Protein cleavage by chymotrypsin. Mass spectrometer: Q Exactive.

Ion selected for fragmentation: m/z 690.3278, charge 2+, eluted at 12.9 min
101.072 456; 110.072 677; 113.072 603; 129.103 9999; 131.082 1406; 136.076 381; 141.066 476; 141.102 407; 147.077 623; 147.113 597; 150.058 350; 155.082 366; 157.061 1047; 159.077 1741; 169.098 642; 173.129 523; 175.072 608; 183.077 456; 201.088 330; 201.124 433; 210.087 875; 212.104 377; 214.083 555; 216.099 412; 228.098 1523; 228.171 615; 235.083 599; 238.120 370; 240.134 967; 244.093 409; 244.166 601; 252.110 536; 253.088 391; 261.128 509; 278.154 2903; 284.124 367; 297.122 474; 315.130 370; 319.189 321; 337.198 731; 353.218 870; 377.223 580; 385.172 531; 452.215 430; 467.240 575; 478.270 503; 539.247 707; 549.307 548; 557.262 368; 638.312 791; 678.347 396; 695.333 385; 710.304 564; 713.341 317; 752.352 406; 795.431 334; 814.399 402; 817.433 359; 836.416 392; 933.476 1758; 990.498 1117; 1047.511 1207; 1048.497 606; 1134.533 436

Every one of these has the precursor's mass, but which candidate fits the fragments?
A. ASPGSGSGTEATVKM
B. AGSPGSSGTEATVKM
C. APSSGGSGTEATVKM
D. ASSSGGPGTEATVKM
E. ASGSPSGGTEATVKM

Choose D, ASSSGGPGTEATVKM.

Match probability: 99%
Marked peaks: {"a2": 131.082, "b2-H2O": 141.066, "y1": 150.058, "b2": 159.077, "internal GGP": 212.104, "b3-H2O": 228.098, "y2-NH3": 261.128, "y2": 278.154, "b4-H2O": 315.130, "y3": 377.223, "internal PGTE": 385.172, "y9(2+)": 467.240, "y4": 478.270, "y5": 549.307, "y6": 678.347, "y8": 836.416, "y9": 933.476, "y10": 990.498, "y11": 1047.511, "y12": 1134.533}